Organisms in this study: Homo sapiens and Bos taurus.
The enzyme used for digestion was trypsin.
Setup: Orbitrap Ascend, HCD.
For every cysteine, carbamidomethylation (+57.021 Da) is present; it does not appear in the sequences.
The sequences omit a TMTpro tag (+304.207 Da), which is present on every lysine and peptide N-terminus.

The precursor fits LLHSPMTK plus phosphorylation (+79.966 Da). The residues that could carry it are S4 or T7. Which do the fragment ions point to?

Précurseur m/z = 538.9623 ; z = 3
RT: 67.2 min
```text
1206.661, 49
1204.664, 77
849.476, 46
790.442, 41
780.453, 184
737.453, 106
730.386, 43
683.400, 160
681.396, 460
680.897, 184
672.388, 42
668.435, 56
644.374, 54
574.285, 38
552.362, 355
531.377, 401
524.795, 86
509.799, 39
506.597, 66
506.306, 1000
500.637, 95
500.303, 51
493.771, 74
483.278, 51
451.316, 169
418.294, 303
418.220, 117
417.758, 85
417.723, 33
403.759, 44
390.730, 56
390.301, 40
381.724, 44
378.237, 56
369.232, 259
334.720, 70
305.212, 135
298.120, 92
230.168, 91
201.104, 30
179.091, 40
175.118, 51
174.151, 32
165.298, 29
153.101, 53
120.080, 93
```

With the modification at S4, the peptide reads LLHS(+79.97)PMTK. Checked against y2 at 552.362, y3 at 683.400 and y4 at 780.453: S4 fits, no fit for T7.

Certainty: 0.99
Marked peaks: 451.316 = y1; 552.362 = y2; 683.400 = y3; 780.453 = y4; 390.730 = y4^2; 418.294 = b1; 531.377 = b2; 668.435 = b3; 334.720 = b3^2; 418.220 = b4^2; 381.724 = y4-H2O^2; 849.476 = y5-H3PO4; 493.771 = y6-H3PO4^2; 737.453 = b4-H3PO4; 369.232 = b4-H3PO4^2; 417.758 = b5-H3PO4^2; 483.278 = b6-H3PO4^2; 390.301 = a1; 506.306 = precursor-H3PO4^3; 305.212 = cleaved tag